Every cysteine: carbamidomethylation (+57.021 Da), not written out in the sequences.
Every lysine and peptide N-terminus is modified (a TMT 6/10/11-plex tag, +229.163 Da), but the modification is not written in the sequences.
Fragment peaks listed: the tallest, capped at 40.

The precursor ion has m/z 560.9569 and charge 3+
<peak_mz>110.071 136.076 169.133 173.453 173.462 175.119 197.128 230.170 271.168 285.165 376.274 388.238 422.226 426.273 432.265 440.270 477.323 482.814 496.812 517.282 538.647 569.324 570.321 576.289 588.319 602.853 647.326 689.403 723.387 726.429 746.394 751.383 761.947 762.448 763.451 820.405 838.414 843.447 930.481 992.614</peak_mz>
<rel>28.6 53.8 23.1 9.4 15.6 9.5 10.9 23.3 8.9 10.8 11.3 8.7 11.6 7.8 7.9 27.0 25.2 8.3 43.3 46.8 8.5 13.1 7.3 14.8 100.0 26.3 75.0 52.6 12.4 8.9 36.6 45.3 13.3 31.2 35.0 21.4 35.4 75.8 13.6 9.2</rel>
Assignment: SAEAYSPVANTWR
Probability: 0.99
Alternative assignments: n/a
Mods: only the fixed ones
Chemical formula: C72[13C]4H114N19[15N]O23
Matched intensity: 60%
Bonds covered: 9 of 12
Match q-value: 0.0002
Precursor neutral mass: 1679.849 Da
Labelled peaks:
mz,ion
588.319,b4
843.447,y7
647.326,y5
136.076,imm Y
517.282,b3
751.383,b5
746.394,y6
838.414,b6
230.170,tag ion
169.133,internal PV-CO
820.405,b6-H2O
576.289,y4
930.481,y8
723.387,a5
422.226,y7++
197.128,internal PV
175.119,y1
388.238,b2

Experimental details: The sample material stems from Homo sapiens. Conditions of this sample: material: sperm from semen; clinical group: normal. Digestion was done with trypsin. Mass spectrometer: Orbitrap Fusion. Fragmentation method: HCD.